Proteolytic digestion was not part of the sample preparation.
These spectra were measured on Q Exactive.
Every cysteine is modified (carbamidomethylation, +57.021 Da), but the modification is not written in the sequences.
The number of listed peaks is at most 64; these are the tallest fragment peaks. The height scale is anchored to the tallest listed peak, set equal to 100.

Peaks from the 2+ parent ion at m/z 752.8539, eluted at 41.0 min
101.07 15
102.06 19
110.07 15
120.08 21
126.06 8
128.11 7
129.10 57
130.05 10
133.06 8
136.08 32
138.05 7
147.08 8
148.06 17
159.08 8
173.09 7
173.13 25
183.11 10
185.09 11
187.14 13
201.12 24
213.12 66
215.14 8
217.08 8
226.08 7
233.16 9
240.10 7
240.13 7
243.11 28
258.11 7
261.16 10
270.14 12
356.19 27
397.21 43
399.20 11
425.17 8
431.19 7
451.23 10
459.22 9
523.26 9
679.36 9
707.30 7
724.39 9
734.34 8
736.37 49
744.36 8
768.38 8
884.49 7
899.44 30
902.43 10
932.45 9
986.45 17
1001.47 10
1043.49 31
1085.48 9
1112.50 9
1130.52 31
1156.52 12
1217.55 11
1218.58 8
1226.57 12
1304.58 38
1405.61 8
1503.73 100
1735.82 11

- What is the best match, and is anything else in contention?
  VTSSSGSYGGVRGGSF [99%]

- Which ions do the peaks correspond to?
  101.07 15 ?
102.06 19 ?
110.07 15 ?
120.08 21 Imm-F
126.06 8 ?
128.11 7 ?
129.10 57 ?
130.05 10 ?
133.06 8 ?
136.08 32 Imm-Y
138.05 7 ?
147.08 8 ?
148.06 17 ?
159.08 8 ?
173.09 7 ?
173.13 25 a2
183.11 10 b2-H2O
185.09 11 ?
187.14 13 ?
201.12 24 b2
213.12 66 ?
215.14 8 ?
217.08 8 ?
226.08 7 ?
233.16 9 ?
240.10 7 ?
240.13 7 ?
243.11 28 ?
258.11 7 ?
261.16 10 ?
270.14 12 b3-H2O
356.19 27 ?
397.21 43 ?
399.20 11 ?
425.17 8 ?
431.19 7 ?
451.23 10 ?
459.22 9 ?
523.26 9 y5
679.36 9 y7
707.30 7 ?
724.39 9 ?
734.34 8 ?
736.37 49 y8
744.36 8 precursor-NH3^2
768.38 8 ?
884.49 7 ?
899.44 30 y9
902.43 10 ?
932.45 9 ?
986.45 17 y10
1001.47 10 ?
1043.49 31 y11
1085.48 9 ?
1112.50 9 y12-H2O
1130.52 31 y12
1156.52 12 ?
1217.55 11 y13
1218.58 8 ?
1226.57 12 ?
1304.58 38 y14
1405.61 8 y15
1503.73 100 ?
1735.82 11 ?

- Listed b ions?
  b2.

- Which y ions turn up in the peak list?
  y5, y7, y8, y9, y10, y11, y12, y13, y14 and y15.